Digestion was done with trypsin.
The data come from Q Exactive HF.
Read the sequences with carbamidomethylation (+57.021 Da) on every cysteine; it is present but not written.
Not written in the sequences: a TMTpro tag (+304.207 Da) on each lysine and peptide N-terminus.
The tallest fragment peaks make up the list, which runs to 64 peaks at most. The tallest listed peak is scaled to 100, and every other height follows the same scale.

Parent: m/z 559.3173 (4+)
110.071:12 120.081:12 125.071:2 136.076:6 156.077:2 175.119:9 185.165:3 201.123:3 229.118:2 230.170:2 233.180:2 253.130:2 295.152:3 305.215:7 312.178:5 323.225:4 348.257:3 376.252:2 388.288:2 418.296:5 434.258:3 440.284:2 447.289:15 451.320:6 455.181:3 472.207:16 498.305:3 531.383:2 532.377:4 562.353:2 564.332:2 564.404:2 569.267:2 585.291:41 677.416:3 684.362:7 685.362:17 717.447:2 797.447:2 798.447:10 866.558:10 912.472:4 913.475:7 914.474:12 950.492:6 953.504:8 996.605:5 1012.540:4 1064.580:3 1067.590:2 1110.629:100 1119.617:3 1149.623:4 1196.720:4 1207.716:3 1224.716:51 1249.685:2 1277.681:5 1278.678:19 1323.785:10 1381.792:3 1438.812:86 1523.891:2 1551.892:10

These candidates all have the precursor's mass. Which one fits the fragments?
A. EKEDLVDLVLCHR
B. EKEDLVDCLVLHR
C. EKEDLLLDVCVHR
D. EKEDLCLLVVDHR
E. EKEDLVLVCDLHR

Option A: EKEDLVDLVLCHR. b and y ions with a match: 11 for A, 8 for B, 6 for C, 6 for D and 7 for E.

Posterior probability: 99%
Assigned peaks:
mz,ion
110.071,immonium H
175.119,y1
295.152,y2-17
305.215,intact tag
312.178,y2
434.258,b1
455.181,y3-17
472.207,y3
498.305,b3^2+
585.291,y4
684.362,y5
797.447,y6
866.558,b2
912.472,y7
1110.629,b4